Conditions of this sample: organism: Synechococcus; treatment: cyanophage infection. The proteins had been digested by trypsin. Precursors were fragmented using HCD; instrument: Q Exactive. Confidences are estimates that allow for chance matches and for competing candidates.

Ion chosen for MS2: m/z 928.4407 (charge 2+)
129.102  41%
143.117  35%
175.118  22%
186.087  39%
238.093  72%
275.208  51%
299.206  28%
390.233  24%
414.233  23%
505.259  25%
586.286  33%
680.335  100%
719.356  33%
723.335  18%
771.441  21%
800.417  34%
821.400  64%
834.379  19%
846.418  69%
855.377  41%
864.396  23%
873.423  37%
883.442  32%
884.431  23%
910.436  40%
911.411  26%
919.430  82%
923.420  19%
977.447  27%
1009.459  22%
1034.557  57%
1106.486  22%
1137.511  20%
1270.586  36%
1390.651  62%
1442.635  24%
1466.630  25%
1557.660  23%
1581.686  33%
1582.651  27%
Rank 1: [Carbamidomethyl]-IKDGDHAEVDVDDDKK
P(correct): 60%
Other possibilities: IK[Carbamidomethyl]DGDHAEVDVDDDKK 10%
Fragment assignments, taking the likeliest candidate:
- y2, 275.208
- y3, 390.233
- y4, 505.259
- y6, 719.356
- y7, 834.379
- y11, 1270.586
- y13, 1442.635
- y14, 1557.660
- b2, 299.206
- b3, 414.233
- b5, 586.286
- b6, 723.335
- b8, 923.420
- b10, 1137.511
- b13, 1466.630
- b15++, 855.377
- y1-H2O, 129.102
- a1, 143.117
- parent-H2O++, 919.430